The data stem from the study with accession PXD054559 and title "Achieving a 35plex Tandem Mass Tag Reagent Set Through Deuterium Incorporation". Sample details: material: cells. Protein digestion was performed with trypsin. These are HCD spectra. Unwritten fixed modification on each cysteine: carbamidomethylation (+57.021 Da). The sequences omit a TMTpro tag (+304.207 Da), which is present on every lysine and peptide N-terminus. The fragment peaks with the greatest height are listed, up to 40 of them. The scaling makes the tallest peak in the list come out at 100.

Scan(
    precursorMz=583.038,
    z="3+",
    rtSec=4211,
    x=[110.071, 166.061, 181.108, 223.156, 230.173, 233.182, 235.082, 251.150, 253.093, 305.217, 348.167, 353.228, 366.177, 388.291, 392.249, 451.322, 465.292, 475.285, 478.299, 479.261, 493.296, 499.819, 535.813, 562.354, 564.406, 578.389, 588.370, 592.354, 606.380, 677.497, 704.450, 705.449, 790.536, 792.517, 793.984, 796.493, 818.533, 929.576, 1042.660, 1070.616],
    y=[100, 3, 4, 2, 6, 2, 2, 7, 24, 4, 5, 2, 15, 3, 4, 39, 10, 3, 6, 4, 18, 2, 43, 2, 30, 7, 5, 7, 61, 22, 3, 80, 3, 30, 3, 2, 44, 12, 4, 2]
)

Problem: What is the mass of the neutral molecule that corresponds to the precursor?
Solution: 1746.092 Da = 3 × (m/z − 1.00728).

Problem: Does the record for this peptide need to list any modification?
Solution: No.

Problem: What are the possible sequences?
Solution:
* STLVLHDLLK - 99%

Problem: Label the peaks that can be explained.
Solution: y1 = 451.32, y2 = 564.41, y4 = 792.52, y5 = 929.58, y5++ = 465.29, y6 = 1042.66, b1 = 392.25, b2 = 493.30, b3 = 606.38, b4 = 705.45, b5 = 818.53, b6++ = 478.30, b7 = 1070.62, b7++ = 535.81, b8++ = 592.35, b2-H2O = 475.29, b3-H2O = 588.37, a3 = 578.39, a5 = 790.54, internal LH-CO = 223.16, internal LH = 251.15, internal HD = 253.09, internal LHD = 366.18, internal LHDL = 479.26, imm. H = 110.07, intact tag = 305.22

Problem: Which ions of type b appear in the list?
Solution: b1, b2, b3, b4, b5, b6, b7 and b8.